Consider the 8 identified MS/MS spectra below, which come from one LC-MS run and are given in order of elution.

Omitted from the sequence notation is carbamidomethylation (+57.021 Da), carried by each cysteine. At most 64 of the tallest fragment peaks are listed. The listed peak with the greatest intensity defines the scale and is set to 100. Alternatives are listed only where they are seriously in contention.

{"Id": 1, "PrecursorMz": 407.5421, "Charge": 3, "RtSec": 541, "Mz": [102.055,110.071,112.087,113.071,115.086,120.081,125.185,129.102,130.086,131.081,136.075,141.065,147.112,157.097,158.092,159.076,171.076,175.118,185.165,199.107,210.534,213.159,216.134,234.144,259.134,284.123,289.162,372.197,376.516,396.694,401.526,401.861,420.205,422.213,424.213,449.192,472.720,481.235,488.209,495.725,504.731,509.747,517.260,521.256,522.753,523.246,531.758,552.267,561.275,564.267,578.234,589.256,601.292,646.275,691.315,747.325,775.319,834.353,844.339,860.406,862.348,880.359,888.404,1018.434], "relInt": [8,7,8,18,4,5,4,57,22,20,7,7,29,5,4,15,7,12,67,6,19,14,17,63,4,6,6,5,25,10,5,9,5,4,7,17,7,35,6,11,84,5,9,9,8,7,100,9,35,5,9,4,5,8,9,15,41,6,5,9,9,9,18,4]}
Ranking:
1. VITDRDTGESK [0.99]
Mass error: +0.0 ppm
Observed mass: 1219.604 Da
Assignments:
E immonium	102.055
R-17 immonium	112.087
y1-18	129.102
y1-17	130.086
y1	147.112
a2	185.165
b2	213.159
y2-18	216.134
y2	234.144
y7^2+	396.694
precursor-17^3+	401.861
y4	420.205
int(TDRD)	488.209
y9-18^2+	495.725
y9^2+	504.731
y5	521.256
y10-18^2+	552.267
y10^2+	561.275

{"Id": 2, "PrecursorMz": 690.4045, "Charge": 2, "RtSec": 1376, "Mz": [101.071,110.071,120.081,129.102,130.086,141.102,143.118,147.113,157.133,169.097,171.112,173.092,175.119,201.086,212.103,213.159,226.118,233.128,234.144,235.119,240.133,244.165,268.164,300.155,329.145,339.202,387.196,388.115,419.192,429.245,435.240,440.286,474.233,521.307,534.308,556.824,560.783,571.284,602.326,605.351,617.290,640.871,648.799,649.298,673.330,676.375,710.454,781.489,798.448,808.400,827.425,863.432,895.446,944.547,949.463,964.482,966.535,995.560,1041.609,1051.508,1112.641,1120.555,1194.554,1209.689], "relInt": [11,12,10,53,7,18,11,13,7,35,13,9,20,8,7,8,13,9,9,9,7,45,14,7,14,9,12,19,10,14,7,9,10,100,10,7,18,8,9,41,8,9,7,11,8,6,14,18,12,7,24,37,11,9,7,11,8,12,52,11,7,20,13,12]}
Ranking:
1. VAPAPYAAAKPVPK [0.99]
Mass error: -2.0 ppm
Observed mass: 1378.794 Da
Assignments:
y1-18	129.102
y1-17	130.086
a2	143.118
y1	147.113
b2	171.112
int(APA)	240.133
y2	244.165
b3	268.164
b4	339.202
y4	440.286
int(PYAAA)	474.233
y10^2+	521.307
y11^2+	556.824
int(PAPYAA)	571.284
int(PYAAAK)	602.326
y12^2+	605.351
y13^2+	640.871
y7	710.454
y8	781.489
y9	944.547
y10	1041.609
y11	1112.641
y12	1209.689
Further peaks fit a co-eluting peptide: AEQSTPSNYNLR (2+, m/z 690.33): y1 175.119, b2 201.086, b3 329.145, y7 863.432, y8 964.482, y9 1051.508

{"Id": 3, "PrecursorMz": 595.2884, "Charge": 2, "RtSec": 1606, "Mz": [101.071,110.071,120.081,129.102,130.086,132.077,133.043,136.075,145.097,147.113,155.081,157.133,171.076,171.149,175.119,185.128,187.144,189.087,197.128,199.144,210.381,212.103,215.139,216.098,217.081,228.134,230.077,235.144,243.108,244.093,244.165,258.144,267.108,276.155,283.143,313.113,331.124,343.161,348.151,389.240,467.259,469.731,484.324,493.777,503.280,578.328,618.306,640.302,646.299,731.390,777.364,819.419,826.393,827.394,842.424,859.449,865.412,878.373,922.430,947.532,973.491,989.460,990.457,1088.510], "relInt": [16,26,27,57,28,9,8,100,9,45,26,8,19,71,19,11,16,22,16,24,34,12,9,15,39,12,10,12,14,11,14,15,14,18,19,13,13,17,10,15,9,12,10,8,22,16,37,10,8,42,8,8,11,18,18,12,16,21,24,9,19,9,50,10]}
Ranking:
1. TDNQLDNLEK [0.99]
Mass error: +0.0 ppm
Observed mass: 1188.562 Da
Assignments:
Q immonium	101.071
y1-18	129.102
y1-17	130.086
y1	147.113
a2	189.087
b2	217.081
y2-18	258.144
y2	276.155
b3-18	313.113
b3	331.124
int(LDN)	343.161
y3	389.240
y4	503.280
y5	618.306
y6	731.390
y7-17	842.424
y7	859.449
y8	973.491
y9	1088.510

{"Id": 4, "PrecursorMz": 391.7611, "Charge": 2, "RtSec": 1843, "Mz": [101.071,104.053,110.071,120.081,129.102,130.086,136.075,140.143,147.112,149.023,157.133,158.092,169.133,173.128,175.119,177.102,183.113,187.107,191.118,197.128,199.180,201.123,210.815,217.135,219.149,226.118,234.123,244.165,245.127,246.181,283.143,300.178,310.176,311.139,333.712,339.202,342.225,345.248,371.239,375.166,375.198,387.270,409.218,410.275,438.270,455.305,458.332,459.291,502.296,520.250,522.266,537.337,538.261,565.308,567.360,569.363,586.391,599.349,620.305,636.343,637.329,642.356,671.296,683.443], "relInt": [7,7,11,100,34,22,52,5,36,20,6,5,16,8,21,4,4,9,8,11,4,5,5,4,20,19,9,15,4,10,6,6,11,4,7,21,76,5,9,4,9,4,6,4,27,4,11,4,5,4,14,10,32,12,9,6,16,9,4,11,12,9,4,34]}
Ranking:
1. VPQLVVK [0.99]
Mass error: +1.9 ppm
Observed mass: 781.508 Da
Assignments:
Q immonium	101.071
y1-18	129.102
y1-17	130.086
y1	147.112
a2	169.133
b2	197.128
y2	246.181
y6-17^2+	333.712
int(PQL)	339.202
y6^2+	342.225
y3	345.248
a4	410.275
b4	438.270
y4	458.332
b5	537.337
y5-17	569.363
y5	586.391
y6	683.443

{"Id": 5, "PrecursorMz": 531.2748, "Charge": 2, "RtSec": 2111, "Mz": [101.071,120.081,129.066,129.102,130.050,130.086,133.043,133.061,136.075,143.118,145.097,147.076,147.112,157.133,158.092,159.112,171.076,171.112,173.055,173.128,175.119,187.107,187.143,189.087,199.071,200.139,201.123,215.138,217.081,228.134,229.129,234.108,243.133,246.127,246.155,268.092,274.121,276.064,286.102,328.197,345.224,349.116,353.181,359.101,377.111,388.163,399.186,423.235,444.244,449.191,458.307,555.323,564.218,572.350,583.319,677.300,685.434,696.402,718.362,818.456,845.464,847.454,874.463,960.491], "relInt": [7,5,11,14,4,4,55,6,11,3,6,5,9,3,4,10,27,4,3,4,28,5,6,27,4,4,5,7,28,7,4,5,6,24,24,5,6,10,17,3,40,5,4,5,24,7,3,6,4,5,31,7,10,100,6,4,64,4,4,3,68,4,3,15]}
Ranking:
1. TDCLNIVAR [0.99]
Mass error: +1.4 ppm
Observed mass: 1060.535 Da
Assignments:
C(cam) immonium	133.043
int(VA-28)	143.118
y1-17	158.092
int(VA)	171.112
y1	175.119
a2	189.087
b2-18	199.071
int(LN-28)	200.139
b2	217.081
int(LN)	228.134
y2-17	229.129
int(CL-28)	246.127
y2	246.155
int(CL)	274.121
int(DC)	276.064
y3-17	328.197
y3	345.224
a3	349.116
b3-18	359.101
b3	377.111
int(CLN)	388.163
y7^2+	423.235
y4	458.307
y5-17	555.323
y5	572.350
y6	685.434
y7	845.464
y8	960.491
Further peaks fit a co-eluting peptide: KISDLQNDLDNCR (3+, m/z 530.92): b4 444.244, y3 449.191, y4 564.218, y5 677.300

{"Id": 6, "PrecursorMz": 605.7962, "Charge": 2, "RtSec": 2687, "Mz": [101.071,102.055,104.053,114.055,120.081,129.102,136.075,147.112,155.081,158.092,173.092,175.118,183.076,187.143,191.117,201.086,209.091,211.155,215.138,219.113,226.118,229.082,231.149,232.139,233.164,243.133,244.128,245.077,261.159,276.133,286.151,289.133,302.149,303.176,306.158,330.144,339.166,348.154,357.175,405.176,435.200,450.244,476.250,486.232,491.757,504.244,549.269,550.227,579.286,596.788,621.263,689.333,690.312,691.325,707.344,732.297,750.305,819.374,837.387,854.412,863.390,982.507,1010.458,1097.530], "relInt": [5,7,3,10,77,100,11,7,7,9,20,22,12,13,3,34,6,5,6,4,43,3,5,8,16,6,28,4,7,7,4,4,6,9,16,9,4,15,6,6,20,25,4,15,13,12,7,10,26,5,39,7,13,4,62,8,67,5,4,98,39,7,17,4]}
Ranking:
1. (+42.01)-ADKFQEFAGR [0.99]
Mass error: +0.0 ppm
Observed mass: 1209.578 Da
Assignments:
Q immonium	101.071
E immonium	102.055
b1	114.055
F immonium	120.081
y1-17	158.092
y1	175.118
int(FA-28)	191.117
a2	201.086
int(FA)	219.113
b2	229.082
y2	232.139
int(DK)	244.128
int(FQ)	276.133
y3-17	286.151
y3	303.176
b3-18	339.166
b3	357.175
int(FQE)	405.176
y4	450.244
a4	476.250
b4-18	486.232
y8^2+	491.757
b4	504.244
y9^2+	549.269
y5	579.286
precursor-18^2+	596.788
y6-18	689.333
y6-17	690.312
y6	707.344
y7-17	837.387
y7	854.412
y8	982.507
y9	1097.530
Further peaks fit a co-eluting peptide: EAFLEADEMR (2+, m/z 605.77): y2 306.158, b3 348.154, y3 435.200, y4 550.227, y5 621.263, y6 750.305, y7 863.390, y8 1010.458

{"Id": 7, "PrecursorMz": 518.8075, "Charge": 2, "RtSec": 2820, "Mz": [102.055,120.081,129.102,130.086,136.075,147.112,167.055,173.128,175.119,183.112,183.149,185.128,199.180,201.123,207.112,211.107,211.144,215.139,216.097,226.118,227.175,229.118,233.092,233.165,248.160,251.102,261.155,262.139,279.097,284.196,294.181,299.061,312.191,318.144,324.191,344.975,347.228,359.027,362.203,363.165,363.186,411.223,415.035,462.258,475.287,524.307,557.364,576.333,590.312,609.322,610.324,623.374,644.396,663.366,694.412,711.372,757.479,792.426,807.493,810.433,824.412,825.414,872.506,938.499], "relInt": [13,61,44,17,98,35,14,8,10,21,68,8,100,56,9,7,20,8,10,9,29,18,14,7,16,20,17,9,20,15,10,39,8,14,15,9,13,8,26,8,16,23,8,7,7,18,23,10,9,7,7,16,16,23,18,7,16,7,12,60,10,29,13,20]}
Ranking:
1. LIFSTITNK [0.99]
Mass error: +3.9 ppm
Observed mass: 1035.600 Da
Assignments:
F immonium	120.081
y1-18	129.102
y1-17	130.086
y1	147.112
a2	199.180
b2	227.175
y2	261.155
y3	362.203
y8^2+	462.258
y4	475.287
y5	576.333
y6	663.366
y7-18	792.426
y7	810.433

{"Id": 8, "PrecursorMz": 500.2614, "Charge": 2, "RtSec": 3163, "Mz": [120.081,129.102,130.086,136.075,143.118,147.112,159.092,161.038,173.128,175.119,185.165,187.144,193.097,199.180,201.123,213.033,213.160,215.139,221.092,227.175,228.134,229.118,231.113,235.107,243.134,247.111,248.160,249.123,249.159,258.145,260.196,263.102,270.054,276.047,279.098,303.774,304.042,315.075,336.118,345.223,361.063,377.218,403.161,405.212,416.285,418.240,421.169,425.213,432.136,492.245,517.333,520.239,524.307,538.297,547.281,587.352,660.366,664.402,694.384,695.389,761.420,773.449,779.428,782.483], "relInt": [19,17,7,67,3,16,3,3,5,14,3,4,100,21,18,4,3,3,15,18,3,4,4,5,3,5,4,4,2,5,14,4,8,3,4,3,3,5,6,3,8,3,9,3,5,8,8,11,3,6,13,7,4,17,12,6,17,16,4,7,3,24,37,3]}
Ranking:
1. GYDFTGVLK [0.99]
Mass error: +0.9 ppm
Observed mass: 998.508 Da
Assignments:
F immonium	120.081
y1-18	129.102
y1-17	130.086
Y immonium	136.075
y1	147.112
int(VL-28)	185.165
a2	193.097
int(VL)	213.160
b2	221.092
int(FT-18)	231.113
int(DF-28)	235.107
int(FT)	249.123
int(TGV)	258.145
y2	260.196
int(DF)	263.102
int(YD)	279.098
b3	336.118
int(FTGV)	405.212
y4	416.285
int(DFTG)	421.169
y5	517.333
y6	664.402
y7-18	761.420
y7	779.428
Further peaks fit a co-eluting peptide: LLLLEATAR (2+, m/z 500.31): y1 175.119, b2 227.175, y4 418.240, y5 547.281, y6 660.366, y7 773.449

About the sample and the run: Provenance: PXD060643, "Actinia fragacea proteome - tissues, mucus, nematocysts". Taxon: Actinia fragacea. Proteome survey of the sea anemone Actinia fragacea, comparing the venomous nematocyst extract with four tissues (acrorhagi, tentacles, mesenteric filaments, column) and mucus secretion. Nematocysts were isolated from pooled tentacles of specimen batches, and tissues and mucus were dissected from three specimens, to catalogue toxins, antimicrobial peptides and other bioactive proteins. The sample: material: nematocysts; extract: SDT buffer protein extract, trypsin digest. Enzyme used for proteolysis: trypsin. Analysis was carried out on Q Exactive HF.